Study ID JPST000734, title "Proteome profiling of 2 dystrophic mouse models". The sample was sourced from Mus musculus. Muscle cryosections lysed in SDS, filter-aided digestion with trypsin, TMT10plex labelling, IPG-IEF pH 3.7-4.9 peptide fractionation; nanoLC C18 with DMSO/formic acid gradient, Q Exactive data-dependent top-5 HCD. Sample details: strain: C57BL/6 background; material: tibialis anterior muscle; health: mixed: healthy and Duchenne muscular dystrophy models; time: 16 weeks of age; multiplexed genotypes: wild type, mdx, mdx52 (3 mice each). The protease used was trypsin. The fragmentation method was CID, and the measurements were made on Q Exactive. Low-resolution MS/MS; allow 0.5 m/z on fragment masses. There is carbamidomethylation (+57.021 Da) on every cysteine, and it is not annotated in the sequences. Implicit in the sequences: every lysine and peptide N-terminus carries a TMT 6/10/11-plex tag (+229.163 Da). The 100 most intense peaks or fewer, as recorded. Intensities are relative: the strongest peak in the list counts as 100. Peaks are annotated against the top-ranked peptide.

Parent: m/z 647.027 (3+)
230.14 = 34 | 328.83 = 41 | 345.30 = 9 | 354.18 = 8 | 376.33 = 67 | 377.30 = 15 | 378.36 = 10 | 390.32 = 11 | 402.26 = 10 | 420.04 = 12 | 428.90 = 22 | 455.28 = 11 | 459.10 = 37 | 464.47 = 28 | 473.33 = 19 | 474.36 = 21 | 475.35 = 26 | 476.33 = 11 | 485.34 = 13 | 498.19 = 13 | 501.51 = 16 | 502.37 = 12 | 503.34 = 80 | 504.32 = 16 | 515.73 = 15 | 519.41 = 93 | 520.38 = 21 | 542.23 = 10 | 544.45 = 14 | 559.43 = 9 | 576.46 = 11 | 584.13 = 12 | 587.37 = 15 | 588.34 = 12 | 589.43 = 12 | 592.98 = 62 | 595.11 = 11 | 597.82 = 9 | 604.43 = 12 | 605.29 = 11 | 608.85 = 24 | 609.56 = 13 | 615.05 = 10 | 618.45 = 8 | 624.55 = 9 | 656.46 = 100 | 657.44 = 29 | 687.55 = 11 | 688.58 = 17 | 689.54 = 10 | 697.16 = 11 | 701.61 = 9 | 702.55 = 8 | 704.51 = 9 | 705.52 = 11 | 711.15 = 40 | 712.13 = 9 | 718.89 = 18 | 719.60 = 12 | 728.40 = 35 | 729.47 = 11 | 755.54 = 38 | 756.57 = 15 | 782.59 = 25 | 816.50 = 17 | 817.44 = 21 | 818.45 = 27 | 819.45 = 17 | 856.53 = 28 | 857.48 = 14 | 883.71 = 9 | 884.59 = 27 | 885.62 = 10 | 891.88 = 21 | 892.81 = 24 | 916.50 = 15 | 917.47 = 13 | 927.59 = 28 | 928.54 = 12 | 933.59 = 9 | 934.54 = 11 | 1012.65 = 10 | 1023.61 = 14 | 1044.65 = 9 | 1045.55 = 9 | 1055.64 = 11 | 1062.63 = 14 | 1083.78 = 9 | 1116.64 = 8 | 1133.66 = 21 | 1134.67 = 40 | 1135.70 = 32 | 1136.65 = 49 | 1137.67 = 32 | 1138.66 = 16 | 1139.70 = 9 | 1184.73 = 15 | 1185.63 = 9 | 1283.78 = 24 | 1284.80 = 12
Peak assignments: y1 = 376.33 | y2 = 519.41 | y3 = 656.46 | y3++ = 328.83 | y4 = 755.54 | y5 = 884.59 | y6 = 1012.65 | y10++ = 718.89 | b2 = 402.26 | b3 = 503.34 | b5 = 728.40 | b6 = 856.53 | b6++ = 428.90 | b7 = 927.59 | b7++ = 464.47 | b8 = 1055.64 | b9 = 1184.73 | b9++ = 592.98 | b10 = 1283.78 | b11++ = 711.15 | b12++ = 782.59 | b3-H2O = 485.34 | a3 = 475.35 | y1 M+1 = 377.30 | b3 M+1 = 504.32 | y2 M+1 = 520.38 | y3 M+1 = 657.44 | b5 M+1 = 729.47 | y4 M+1 = 756.57 | b6 M+1 = 857.48 | y5 M+1 = 885.62 | b7 M+1 = 928.54 | b9 M+1 = 1185.63 | b10 M+1 = 1284.80
Possible sequences:
1. TATPQQAQEVHE(me)K | 90%
Molecular formula: C78[13C]8H141N21[15N]2O27
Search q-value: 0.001
Protein's organism: Mus musculus
Precursor neutral mass: 1938.059 Da
Order taken from the database: T1-A2, P4-Q5